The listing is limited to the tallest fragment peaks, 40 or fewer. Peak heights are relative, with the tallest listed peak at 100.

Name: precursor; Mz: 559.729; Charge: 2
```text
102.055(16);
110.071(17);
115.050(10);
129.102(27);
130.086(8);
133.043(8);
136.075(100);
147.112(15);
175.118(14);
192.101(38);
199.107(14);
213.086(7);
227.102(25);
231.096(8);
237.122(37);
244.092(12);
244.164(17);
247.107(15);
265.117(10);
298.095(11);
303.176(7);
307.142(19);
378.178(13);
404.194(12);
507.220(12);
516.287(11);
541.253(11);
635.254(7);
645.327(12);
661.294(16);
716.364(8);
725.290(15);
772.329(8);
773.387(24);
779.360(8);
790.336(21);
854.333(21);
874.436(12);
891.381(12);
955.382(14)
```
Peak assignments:
147.112	y1+
307.142	y2+
378.178	y3+
507.220	y4+
725.290	y6+
854.333	y7+
955.382	y8+
265.117	b2+
129.102	y1-H2O+
130.086	y1-NH3+
661.294	y6-CH4SO+
790.336	y7-CH4SO+
891.381	y8-CH4SO+
247.107	b2-H2O+
237.122	a2+
213.086	internal TE-H2O
231.096	internal TE
102.055	imm E
133.043	imm C(cam)
136.075	imm Y
Best match: YTEAM[Oxidation]EAC[Carbamidomethyl]K (0.99)
PTMs: oxidation on M5 and carbamidomethylation on C8
Formula: C45H71N11O18S2
Calculated mass: 1117.4420 Da
Cleavages seen: 7 of 8
Protein: 14-3-3-like protein 2 (LOC116286467, A0A6P8H7Y1)
Specificity: one end was not made by the enzyme
Residues whose order the peaks leave open: A4-M5

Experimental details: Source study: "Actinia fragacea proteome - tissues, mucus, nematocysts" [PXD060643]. The sample was obtained from Actinia fragacea. Sample details: extract: SDT buffer protein extract, trypsin digest. Digestion: trypsin. Note that the instrument was Q Exactive HF.